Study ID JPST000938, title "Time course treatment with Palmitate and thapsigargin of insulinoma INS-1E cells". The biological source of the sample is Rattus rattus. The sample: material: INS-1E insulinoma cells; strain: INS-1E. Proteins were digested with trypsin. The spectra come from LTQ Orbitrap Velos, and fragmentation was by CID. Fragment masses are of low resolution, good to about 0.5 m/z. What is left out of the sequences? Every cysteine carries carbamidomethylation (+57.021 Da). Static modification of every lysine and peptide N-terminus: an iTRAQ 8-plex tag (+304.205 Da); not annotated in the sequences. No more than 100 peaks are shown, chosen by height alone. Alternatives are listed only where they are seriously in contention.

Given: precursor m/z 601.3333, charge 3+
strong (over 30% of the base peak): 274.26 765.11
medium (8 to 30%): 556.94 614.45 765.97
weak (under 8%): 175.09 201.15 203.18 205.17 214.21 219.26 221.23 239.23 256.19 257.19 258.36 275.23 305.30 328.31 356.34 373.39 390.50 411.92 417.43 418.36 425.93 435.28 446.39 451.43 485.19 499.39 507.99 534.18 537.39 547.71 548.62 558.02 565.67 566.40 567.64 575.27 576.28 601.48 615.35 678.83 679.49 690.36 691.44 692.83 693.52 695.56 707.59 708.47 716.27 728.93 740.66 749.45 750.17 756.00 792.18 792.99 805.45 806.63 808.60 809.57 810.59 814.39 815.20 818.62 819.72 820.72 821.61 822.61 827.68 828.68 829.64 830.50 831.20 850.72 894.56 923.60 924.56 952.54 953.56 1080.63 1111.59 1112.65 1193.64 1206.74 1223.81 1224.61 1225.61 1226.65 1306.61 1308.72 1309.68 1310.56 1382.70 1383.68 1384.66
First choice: LKFDDEGDVR [very strong, 99%]
Mods: only the fixed ones | Backbone bonds with an ion: 7 of 9 | Source protein: Protein phosphatase 4, regulatory subunit 2 (Ppp4r2, D4A8H5) | Protein positions: 248-257 | Measured neutral mass: 1800.978 Da | Stretches of unproven order: F3-D4, G7-D8
Fragment annotation: b8^2+ (765.11), y2 (274.26), b4^2+ (556.94), b5^2+ (614.45), y5 (575.27), b1 (418.36), y6 (690.36), b2^2+ (425.93), b6^2+ (678.83), y9^2+ (692.83), y1 (175.09), y8 (952.54), y5 13C (576.28), y6 13C (691.44), y8 13C (953.56)